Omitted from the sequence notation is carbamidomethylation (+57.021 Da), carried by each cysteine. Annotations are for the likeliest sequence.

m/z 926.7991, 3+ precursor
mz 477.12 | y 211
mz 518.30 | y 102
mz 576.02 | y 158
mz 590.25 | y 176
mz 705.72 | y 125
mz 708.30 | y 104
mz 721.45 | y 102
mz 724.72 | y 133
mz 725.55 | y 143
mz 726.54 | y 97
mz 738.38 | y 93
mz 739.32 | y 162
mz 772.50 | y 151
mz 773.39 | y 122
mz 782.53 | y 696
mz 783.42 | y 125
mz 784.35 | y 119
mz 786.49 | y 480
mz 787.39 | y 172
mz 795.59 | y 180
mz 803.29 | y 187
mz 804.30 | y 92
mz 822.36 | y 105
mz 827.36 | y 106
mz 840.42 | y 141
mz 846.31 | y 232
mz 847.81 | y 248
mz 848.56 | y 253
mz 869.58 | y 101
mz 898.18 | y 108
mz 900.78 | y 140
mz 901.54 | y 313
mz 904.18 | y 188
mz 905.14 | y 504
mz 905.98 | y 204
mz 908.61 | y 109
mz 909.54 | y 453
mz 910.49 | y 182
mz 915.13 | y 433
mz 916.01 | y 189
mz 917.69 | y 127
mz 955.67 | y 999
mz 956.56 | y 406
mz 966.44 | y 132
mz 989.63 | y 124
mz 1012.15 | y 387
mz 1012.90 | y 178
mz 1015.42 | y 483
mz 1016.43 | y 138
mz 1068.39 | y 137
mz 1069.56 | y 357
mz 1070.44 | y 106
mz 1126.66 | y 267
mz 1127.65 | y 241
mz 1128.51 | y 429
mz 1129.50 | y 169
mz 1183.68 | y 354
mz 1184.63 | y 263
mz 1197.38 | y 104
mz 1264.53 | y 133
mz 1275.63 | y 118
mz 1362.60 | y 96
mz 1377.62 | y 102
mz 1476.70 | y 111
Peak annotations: y_8 (772.50); y_9 +H (909.54); y_10 +G (966.44); y_12²⁺ +AL (576.02); y_17²⁺ (782.53); y_18²⁺ +M (847.81); y_19²⁺ +N (905.14); y_20²⁺ +T (955.67); y_21²⁺ +I (1012.15); y_22²⁺ +D (1069.56); y_23²⁺ +N (1126.66); y_24²⁺ +N (1183.68); y_25³⁺ +L (827.36); y_26³⁺ +G (846.31); b_8 (869.58); b_7-H2O (738.38); b_7-NH3 (739.32); b_18-H2O²⁺ (898.18); y_9+i (910.49)
Best hit: ELGLNNDITNMN[Deamidated]GGAIALGHPLAASGTR
Match confidence: 40%

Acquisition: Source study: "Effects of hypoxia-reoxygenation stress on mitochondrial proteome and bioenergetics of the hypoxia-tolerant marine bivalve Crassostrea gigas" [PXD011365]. Species: Magallana gigas. Sample conditions: material: gill mitochondria; extract: phosphoprotein-enriched mitochondrial proteins. The digestion used trypsin. The technique used to fragment the peptides was CID. MS2 resolution: low (0.5 m/z tolerance).